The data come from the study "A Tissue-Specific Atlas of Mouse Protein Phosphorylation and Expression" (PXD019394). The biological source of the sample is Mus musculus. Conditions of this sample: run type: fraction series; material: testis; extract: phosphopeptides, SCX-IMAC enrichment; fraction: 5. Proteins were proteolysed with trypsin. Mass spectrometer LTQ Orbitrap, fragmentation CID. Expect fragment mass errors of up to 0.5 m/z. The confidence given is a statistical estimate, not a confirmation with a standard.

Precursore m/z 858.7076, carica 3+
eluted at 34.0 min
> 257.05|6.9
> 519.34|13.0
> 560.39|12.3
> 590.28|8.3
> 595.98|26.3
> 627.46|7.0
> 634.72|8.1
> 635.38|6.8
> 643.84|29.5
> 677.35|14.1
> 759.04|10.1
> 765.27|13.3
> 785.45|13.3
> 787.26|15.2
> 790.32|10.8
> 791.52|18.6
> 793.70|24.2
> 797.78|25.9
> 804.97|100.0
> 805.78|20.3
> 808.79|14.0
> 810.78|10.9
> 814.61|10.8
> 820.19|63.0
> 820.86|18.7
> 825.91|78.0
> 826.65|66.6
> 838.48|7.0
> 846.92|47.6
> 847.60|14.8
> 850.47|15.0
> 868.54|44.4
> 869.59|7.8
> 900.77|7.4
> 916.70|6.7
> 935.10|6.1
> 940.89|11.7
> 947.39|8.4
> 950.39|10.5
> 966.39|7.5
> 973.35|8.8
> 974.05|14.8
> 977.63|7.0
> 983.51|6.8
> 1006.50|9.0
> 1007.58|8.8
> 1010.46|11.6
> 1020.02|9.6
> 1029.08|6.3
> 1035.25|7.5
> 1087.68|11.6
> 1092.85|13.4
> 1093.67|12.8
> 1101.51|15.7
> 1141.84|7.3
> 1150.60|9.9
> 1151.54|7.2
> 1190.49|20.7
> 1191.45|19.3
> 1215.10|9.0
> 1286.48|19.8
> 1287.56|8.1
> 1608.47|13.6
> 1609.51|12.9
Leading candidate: IATQSQRT[Phospho]PPGS[Phospho]PSSELSAEDQK
Estimated probability: 35%
Runners-up: IATQS[Phospho]QRTPPGS[Phospho]PSSELSAEDQK (30%); IAT[Phospho]QSQRTPPGS[Phospho]PSSELSAEDQK (30%)
Protein match: Spindle and centriole-associated protein 1 (Spice1, Q8C804); Location: 229-251; Taxon: Mus musculus
Peak identities under the best match: 804.97: y15++; 825.91: prec-H3PO4+++; 868.54: b8-H3PO4+; 643.84: b12-H3PO4++; 595.98: y11++; 1190.49: y11+; 1286.48: b12-H3PO4+; 1191.45: y11+ iso1; 1101.51: b21-H3PO4++; 677.35: y6+; 1608.47: y15+; 1092.85: b20++; 785.45: b7+; 519.34: y4+; 1609.51: y15+ iso1; 560.39: b11-H3PO4++; 940.89: b17-NH3++ or b17-H2O++; 790.32: y7+; 1150.60: b21++; 1006.50: y9+; 973.35: y17++; 590.28: y5+; 1287.56: b12-H3PO4+ iso1; 869.59: b8-H3PO4+ iso1; 966.39: b8+; 900.77: b17-H3PO4++; 257.05: y2-H2O+